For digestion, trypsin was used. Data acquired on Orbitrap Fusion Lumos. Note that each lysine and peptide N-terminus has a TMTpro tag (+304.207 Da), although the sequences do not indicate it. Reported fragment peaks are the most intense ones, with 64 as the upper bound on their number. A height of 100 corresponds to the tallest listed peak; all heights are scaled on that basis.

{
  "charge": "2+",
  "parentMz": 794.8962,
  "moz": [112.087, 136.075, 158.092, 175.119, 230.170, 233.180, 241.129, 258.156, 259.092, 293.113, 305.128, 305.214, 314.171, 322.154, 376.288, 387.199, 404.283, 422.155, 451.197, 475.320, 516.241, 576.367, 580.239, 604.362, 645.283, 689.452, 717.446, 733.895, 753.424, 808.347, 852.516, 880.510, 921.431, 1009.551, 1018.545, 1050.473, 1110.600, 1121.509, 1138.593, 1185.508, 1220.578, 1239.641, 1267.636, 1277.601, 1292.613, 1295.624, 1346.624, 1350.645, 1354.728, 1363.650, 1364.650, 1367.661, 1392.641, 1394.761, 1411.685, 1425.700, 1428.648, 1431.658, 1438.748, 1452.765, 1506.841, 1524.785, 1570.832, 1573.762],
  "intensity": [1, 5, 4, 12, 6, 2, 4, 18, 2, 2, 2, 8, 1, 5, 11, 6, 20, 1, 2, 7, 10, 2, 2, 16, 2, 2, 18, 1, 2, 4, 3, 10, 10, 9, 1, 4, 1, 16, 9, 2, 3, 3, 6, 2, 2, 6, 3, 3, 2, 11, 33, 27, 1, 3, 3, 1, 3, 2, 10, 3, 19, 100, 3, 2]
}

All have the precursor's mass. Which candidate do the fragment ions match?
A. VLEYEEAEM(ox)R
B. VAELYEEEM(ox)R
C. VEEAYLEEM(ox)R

VAELYEEEM(ox)R, listed as B. Matched b and y ions by option: 7 for A, 13 for B and 9 for C.

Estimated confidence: almost certain
Fragment ions: 112.087 R-NH3 immonium | 136.075 Y immonium | 158.092 y1-NH3 | 175.119 y1 | 258.156 y2-CH4SO | 305.128 y2-NH3 | 305.214 tag ion | 314.171 internal-AEL | 322.154 y2 | 376.288 a1 | 387.199 y3-CH4SO | 404.283 b1 | 422.155 internal-YEE | 451.197 y3 | 475.320 b2 | 516.241 y4-CH4SO | 576.367 a3 | 580.239 y4 | 604.362 b3 | 645.283 y5-CH4SO | 689.452 a4 | 717.446 b4 | 808.347 y6-CH4SO | 852.516 a5 | 880.510 b5 | 921.431 y7-CH4SO | 1009.551 b6 | 1050.473 y8-CH4SO | 1110.600 a7 | 1121.509 y9-CH4SO | 1138.593 b7 | 1185.508 y9 | 1239.641 a8 | 1267.636 b8